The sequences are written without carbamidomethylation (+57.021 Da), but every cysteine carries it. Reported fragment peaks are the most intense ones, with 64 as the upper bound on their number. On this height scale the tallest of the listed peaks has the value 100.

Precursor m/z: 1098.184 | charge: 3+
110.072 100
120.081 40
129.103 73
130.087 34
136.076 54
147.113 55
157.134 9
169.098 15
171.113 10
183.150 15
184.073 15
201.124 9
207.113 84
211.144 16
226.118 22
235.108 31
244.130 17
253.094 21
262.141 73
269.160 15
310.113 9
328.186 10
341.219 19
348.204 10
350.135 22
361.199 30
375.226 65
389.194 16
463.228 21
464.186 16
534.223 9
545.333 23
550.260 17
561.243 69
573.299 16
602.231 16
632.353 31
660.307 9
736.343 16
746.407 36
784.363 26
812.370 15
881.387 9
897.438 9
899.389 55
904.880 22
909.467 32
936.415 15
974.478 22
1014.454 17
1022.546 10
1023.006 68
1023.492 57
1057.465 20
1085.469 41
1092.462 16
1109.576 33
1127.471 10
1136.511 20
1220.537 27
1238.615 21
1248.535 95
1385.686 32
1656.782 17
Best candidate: SFDSPLHDWYPPGHGDVFESLYNSGILDK
ID confidence: almost certain
Elemental formula: C152H210N36O47 | Theoretical neutral mass: 3291.5149 Da | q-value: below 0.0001 | Species: Neurospora crassa | Neutral mass: 3291.530 Da
Peak identities: {"immonium H": 110.072, "immonium F": 120.081, "y1-H2O": 129.103, "y1-NH3": 130.087, "immonium Y": 136.076, "y1": 147.113, "int(GI)": 171.113, "int(PL-CO)": 183.150, "int(SL)": 201.124, "a2": 207.113, "int(PL)": 211.144, "b2": 235.108, "y2-H2O": 244.130, "int(HD)": 253.094, "y2": 262.141, "int(HGD)": 310.113, "int(PLH)": 348.204, "b3": 350.135, "y3": 375.226, "int(PPGH)": 389.194, "int(PLHD)": 463.228, "int(PGHGD)": 464.186, "b5": 534.223, "y5": 545.333, "int(PPGHGD)": 561.243, "y6": 632.353, "y7": 746.407, "b7": 784.363, "int(PLHDWY)": 812.370, "b8-H2O": 881.387, "y16^2": 897.438, "b8": 899.389, "b16^2": 904.880, "y8": 909.467, "y18^2": 974.478, "y9": 1022.546, "y19^2": 1023.006, "b9": 1085.469, "b19^2": 1092.462, "y10": 1109.576, "a10": 1220.537, "y11": 1238.615, "b10": 1248.535, "y12": 1385.686, "y15": 1656.782}

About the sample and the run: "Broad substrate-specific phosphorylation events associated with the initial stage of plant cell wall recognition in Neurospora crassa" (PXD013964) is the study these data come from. Sample species: Neurospora crassa. Proteins were subjected to digestion with trypsin. Run on Q Exactive.